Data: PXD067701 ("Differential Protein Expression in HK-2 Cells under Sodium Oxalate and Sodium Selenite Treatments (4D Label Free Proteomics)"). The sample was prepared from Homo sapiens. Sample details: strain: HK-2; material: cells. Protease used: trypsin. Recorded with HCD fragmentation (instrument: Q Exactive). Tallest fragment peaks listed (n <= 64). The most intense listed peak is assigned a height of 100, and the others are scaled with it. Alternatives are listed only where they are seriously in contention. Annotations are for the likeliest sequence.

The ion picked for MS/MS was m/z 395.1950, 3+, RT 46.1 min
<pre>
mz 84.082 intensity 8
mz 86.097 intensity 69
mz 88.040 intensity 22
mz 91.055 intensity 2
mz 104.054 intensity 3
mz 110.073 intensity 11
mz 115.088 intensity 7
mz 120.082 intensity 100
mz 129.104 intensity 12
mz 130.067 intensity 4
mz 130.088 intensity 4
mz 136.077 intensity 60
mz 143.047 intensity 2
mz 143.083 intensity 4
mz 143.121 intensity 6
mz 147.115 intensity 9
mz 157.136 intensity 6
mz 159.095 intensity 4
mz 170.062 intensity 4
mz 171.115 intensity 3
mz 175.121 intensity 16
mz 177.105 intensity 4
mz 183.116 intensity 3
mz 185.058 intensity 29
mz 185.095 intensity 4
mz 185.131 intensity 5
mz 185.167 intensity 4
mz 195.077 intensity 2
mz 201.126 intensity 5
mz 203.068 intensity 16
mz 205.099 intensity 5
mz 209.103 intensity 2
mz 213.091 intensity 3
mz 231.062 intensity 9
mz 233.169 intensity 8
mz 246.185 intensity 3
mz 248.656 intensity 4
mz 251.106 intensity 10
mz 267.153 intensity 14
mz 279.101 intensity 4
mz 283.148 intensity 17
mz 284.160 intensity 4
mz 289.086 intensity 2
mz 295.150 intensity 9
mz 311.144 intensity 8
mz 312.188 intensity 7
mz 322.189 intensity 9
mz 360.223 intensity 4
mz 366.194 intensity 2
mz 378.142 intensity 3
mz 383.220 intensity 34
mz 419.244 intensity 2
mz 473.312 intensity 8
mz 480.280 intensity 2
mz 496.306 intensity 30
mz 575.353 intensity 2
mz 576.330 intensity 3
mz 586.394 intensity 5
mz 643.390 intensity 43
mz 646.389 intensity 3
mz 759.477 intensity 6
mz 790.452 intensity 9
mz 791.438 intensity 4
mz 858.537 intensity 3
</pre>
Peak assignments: immonium L/I at 86.097; a1 at 88.040; immonium H at 110.073; immonium F at 120.082; immonium Y at 136.077; IA-CO internal at 157.136; y1 at 175.121; IA internal at 185.131; a2 at 203.068; b2 at 231.062; y4++ at 248.656; DY-CO internal at 251.106; FF-CO internal at 267.153; DY internal at 279.101; YF-CO internal at 283.148; FF internal at 295.150; YF internal at 311.144; y5++ at 322.189; y3-NH3 at 366.194; y3 at 383.220; y4 at 496.306; y6 at 790.452
Match: DDYFFIAHR [99%]
Calculated mass: 1182.5458 Da
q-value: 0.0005
From protein: Oxygen-dependent coproporphyrinogen-III oxidase, mitochondrial (CPOX, P36551)
Organism: Homo sapiens
Measured neutral mass: 1182.563 Da